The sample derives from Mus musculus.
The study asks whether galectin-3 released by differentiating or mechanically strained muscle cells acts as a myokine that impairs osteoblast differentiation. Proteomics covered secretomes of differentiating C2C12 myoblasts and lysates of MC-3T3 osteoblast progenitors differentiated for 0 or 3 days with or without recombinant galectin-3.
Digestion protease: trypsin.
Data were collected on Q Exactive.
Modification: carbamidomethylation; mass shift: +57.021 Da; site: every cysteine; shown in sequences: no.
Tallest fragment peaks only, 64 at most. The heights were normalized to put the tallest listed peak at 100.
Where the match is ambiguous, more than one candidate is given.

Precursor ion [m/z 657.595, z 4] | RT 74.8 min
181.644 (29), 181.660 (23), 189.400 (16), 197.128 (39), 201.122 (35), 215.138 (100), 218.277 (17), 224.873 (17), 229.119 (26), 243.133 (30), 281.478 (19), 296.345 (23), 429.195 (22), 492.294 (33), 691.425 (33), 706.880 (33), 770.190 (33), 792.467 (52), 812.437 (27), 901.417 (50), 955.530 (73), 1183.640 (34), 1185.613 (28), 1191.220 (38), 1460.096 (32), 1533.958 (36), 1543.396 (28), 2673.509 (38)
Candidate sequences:
#1 EIFDSRGNPTVEVDLYTAKGLFR: probable, 90%
Mods: none | Formula: C118H183N31O37 | Calculated monoisotopic mass: 2626.3391 Da | Backbone bonds with an ion: 6 of 22 | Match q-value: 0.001 | Residues whose order the peaks leave open: E1-I2, F3-V13, D14-L15, A18-K19, G20-R23
Peak annotations:
int(TV) 201.122
a2 215.138
int(VE) 229.119
b2 243.133
y4 492.294
y6 691.425
y7 792.467
b8-18 901.417
y8 955.530
y10 1183.640